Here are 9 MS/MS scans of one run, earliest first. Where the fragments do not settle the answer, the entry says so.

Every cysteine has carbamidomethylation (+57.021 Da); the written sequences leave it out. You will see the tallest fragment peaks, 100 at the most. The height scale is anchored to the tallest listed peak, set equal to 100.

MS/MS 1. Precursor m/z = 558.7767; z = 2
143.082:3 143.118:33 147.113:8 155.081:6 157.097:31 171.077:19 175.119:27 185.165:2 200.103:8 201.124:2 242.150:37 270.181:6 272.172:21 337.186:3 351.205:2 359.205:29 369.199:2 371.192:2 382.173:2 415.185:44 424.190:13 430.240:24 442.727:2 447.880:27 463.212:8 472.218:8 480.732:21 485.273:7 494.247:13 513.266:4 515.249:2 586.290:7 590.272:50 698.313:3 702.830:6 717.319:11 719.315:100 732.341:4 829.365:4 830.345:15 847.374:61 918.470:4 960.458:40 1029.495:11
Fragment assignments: {"y6": 719.315, "y7": 847.374, "y5": 590.272, "y7-H2O(2+)": 415.185, "y8": 960.458, "int. LQ": 242.150, "b2": 157.097, "y3": 359.205, "y1": 175.119, "y4": 430.240, "y2": 272.172, "y8(2+)": 480.732, "y7-NH3": 830.345, "y7(2+)": 424.190, "y8-NH3(2+)": 472.218, "b3": 270.181, "y7-H2O": 829.365, "int. LQQ(deam)": 371.192}
Leading candidate: GVLQQ(deam)CASPR 99%

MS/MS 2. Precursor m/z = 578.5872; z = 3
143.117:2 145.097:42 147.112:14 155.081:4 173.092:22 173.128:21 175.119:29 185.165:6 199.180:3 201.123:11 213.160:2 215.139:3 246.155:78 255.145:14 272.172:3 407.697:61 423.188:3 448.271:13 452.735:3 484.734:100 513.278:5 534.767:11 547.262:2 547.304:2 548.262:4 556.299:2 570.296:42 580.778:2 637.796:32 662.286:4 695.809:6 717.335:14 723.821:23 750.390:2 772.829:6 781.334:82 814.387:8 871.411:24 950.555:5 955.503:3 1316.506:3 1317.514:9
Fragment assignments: {"y14(2+)": 781.334, "y2": 246.155, "a2": 145.097, "y11(2+)": 637.796, "y1": 175.119, "y13(2+)": 723.821, "b2": 173.092, "b2-H2O": 155.081, "y5": 662.286, "y10(2+)": 580.778, "y4": 547.262}
Leading candidate: ATN(deam)GDNRLGGDDWDAR 90%

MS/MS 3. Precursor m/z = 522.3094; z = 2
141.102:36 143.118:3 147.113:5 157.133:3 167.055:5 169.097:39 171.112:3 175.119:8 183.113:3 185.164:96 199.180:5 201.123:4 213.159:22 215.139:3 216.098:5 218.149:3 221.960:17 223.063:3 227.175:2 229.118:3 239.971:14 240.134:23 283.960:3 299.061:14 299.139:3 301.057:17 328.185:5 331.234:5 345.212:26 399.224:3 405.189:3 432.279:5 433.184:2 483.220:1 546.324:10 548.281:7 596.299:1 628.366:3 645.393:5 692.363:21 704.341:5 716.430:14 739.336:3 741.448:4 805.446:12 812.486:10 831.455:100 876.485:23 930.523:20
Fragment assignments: {"y8": 831.455, "a2": 185.164, "b2": 213.159, "y9": 930.523, "y7": 716.430, "y5": 546.324, "y6": 645.393, "b3": 328.185, "y1": 147.113, "int. NT": 216.098, "y3": 331.234, "y4": 432.279, "y2-NH3": 201.123, "int. TL": 215.139, "y2": 218.149, "y6-NH3": 628.366, "b4": 399.224, "int. AV-CO": 143.118, "int. AV": 171.112}
Leading candidate: IVN(deam)AVNTLAK 99%

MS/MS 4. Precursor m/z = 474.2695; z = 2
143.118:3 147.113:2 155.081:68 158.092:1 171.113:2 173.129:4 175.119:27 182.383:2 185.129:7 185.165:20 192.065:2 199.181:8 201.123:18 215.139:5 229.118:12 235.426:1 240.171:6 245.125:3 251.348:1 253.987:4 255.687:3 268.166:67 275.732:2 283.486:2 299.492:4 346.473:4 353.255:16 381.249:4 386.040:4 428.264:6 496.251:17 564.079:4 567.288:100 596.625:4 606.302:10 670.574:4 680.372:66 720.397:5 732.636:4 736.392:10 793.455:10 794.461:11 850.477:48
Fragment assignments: {"y5": 567.288, "b2": 155.081, "b3": 268.166, "y6": 680.372, "y8": 850.477, "y1": 175.119, "y4": 496.251, "a4": 353.255, "y7": 793.455, "int. IA": 185.129, "a3": 240.171, "b4": 381.249, "int. GL-CO": 143.118, "y2-NH3": 245.125, "int. GL": 171.113, "y1-NH3": 158.092}
Leading candidate: PGLIASFSR 99%

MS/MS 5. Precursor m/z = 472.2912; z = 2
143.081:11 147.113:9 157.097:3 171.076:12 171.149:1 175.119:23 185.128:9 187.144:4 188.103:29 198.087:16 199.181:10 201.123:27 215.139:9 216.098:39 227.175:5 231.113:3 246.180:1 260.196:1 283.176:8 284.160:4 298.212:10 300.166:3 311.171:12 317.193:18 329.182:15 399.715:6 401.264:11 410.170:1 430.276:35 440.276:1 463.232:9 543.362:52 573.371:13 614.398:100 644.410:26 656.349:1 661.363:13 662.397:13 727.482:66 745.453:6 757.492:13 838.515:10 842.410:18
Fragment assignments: {"y6": 614.398, "y7": 727.482, "y5": 543.362, "b2": 216.098, "y4": 430.276, "a2": 188.103, "y1": 175.119, "y3": 317.193, "b2-H2O": 198.087, "b3": 329.182, "b3-H2O": 311.171, "int. AA": 143.081, "int. LL-CO": 199.181, "int. LAL": 298.212, "int. TL": 215.139, "int. LA": 185.128, "int. LL": 227.175, "int. TL-CO": 187.144, "y3-NH3": 300.166}
Leading candidate: NTLALLAAR at M+1 99%

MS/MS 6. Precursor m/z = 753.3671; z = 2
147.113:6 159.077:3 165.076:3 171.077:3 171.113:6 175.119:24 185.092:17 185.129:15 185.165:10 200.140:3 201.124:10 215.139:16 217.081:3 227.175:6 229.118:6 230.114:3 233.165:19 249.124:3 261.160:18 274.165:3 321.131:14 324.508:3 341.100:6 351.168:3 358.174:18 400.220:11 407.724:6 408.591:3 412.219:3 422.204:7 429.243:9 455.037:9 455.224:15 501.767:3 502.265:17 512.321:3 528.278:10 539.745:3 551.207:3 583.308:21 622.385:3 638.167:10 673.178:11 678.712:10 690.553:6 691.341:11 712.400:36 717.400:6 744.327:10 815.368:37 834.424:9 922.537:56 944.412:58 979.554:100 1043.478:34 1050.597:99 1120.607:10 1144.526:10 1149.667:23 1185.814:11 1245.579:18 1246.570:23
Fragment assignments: {"y8": 944.412, "y7": 815.368, "y9": 1043.478, "y1": 175.119, "a2": 233.165, "y11": 1245.579, "b2": 261.160, "y10": 1144.526, "y6": 744.327}
Leading candidate: LFTTVQ(deam)AYEYGGR 99%

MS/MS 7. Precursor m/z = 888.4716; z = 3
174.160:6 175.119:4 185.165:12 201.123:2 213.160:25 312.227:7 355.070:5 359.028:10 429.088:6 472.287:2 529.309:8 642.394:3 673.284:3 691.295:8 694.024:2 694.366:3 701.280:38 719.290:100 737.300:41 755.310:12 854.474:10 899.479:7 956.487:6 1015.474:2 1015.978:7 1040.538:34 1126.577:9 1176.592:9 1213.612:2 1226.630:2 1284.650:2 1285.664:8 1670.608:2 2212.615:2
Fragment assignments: {"y20(2+)": 1040.538, "b2": 213.160, "a2": 185.165, "y7": 854.474, "y10": 1126.577, "y23(2+)": 1176.592, "y4": 529.309, "b3": 312.227, "y17(2+)": 899.479, "y18(2+)": 956.487, "y1": 175.119, "y5": 642.394, "y11": 1213.612, "y12": 1284.650}
Leading candidate: VLVTGNPANTN(deam)ALIASSNAPDIPKER 70% or VLVTGNPAN(deam)TNALIASSNAPDIPKER 15%
Same sequence; the site is what is uncertain.

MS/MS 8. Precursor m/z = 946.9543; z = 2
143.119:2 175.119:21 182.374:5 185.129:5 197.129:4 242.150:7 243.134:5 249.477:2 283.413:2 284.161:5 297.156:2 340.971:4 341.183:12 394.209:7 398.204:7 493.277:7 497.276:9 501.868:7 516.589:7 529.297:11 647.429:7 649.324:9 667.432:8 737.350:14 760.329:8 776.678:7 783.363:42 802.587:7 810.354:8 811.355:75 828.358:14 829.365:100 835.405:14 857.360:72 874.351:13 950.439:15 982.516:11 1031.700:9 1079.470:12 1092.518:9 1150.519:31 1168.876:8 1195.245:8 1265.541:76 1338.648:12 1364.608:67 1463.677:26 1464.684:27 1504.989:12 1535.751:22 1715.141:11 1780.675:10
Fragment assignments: {"y12": 1265.541, "y13": 1364.608, "y11": 1150.519, "y14 M+1": 1464.684, "y14": 1463.677, "y1": 175.119, "y9": 950.439, "y8": 835.405, "y10": 1079.470, "b4-H2O": 341.183, "b6": 529.297, "y7": 649.324, "a2": 143.119}
Leading candidate: GLSTAVVDAQ(deam)DWAAGTSSR 99%

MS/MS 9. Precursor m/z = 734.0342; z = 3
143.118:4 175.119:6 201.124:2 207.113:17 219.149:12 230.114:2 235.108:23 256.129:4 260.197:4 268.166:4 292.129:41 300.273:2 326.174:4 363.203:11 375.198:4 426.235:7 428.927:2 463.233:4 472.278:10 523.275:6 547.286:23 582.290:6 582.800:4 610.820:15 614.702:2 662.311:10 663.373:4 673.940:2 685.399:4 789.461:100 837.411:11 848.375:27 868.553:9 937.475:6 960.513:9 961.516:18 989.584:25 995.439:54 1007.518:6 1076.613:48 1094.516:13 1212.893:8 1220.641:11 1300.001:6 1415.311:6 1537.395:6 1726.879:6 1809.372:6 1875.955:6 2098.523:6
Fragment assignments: {"y9": 995.439, "y8": 848.375, "y5": 547.286, "y10": 1094.516, "y6": 662.311, "b5": 426.235, "y1": 175.119, "b12": 1007.518, "int. PAS": 256.129, "y3": 375.198, "a2": 143.118, "b3": 268.166}
Leading candidate: GLPASPGAAVGEVVFDADTAAER 90%

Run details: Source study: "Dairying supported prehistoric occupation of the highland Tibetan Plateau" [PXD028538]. Paleoproteomic study of ancient dental calculus from 40 individuals at archaeological sites across the interior Tibetan Plateau, spanning the late Neolithic to the Imperial period, to trace the onset of dairy consumption. Individuals were grouped by whether they came from arable or non-arable (high-altitude steppe) regions. Extraction blanks and ancient sheep bone positive controls were processed with each of five extraction batches. Calculus demineralized in EDTA, SP3 protocol (GuHCl, TCEP, CAA, magnetic beads), trypsin digestion, C18 StageTip desalting; nanoACQUITY C18 HSS T3 nanoLC, Q Exactive DDA top-12 HCD, positive mode. Conditions of this sample: extract: SP3 protein extraction, tryptic peptides. The digest was prepared with trypsin. MS instrument: Q Exactive.